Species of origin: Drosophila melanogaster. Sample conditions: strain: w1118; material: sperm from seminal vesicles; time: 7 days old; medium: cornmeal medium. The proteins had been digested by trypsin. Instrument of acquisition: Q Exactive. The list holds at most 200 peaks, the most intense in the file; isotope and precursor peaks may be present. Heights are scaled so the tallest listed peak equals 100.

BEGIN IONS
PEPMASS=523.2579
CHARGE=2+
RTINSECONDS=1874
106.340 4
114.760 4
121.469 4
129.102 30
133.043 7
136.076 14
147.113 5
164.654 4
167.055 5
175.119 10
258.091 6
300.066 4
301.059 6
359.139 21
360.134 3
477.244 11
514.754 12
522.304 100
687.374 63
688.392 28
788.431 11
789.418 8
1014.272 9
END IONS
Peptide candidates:
  C[Carbamidomethyl]PTPIQSSR 0.98
Modified residues: carbamidomethylation on C1 | Molecular formula: C42H72N14O15S | Theoretical neutral mass: 1044.5022 Da | Error: -0.9 ppm | Matched intensity: 35% | Observed mass: 1044.501 Da | Order not fixed by the main ion series: C1-P2, P4-I5, Q6-S8
Assigned peaks: 133.043 (a1+); 175.119 (y1+); 258.091 (b2+); 359.139 (b3+); 477.244 (y4+); 687.374 (y6+); 788.431 (y7+)